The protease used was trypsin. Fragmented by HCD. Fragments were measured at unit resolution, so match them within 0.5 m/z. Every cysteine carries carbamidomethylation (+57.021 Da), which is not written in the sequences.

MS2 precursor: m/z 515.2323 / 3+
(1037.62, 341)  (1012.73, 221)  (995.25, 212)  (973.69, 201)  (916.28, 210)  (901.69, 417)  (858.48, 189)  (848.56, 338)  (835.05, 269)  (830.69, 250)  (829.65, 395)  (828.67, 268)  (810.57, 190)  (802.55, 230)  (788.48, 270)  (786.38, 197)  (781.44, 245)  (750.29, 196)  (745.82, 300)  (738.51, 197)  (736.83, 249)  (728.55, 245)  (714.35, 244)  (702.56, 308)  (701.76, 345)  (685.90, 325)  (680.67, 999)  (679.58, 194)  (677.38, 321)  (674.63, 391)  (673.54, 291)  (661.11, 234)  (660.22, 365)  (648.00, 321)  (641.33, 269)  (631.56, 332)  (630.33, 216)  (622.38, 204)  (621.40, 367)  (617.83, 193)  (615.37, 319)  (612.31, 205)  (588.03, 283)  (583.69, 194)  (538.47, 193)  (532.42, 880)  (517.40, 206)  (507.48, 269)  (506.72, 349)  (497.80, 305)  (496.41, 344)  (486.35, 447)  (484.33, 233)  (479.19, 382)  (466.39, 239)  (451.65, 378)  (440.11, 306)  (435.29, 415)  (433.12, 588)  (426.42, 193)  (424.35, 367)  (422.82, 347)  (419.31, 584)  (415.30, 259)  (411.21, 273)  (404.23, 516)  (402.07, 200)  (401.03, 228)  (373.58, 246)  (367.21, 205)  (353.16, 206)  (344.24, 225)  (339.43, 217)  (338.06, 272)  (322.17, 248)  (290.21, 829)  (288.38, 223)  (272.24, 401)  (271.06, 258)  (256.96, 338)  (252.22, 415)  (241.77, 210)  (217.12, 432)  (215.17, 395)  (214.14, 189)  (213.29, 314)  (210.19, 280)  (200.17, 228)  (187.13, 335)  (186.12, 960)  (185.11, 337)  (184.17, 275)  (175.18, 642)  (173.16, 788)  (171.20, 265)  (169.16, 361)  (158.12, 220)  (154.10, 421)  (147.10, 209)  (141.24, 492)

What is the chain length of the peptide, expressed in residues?
The peptide is 13 residues long.

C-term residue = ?
Arginine, i.e. R.

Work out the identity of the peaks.
158.12 a2 or y1-NH3; 175.18 y1; 186.12 b2; 210.19 y3^2; 290.21 y2; 419.31 y3; 433.12 b8^2; 506.72 b9^2; 532.42 y4; 588.03 y9^2; 621.40 b6; 736.83 y12^2; 1037.62 y8

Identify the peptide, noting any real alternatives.
ANALHNDEM[Oxidation]LEDR, probability 99%

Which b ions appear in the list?
b2, b6, b8 and b9.

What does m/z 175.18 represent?
Ion: y1. m/z: 175.18. Corresponds to the last residue (R), charge 1+.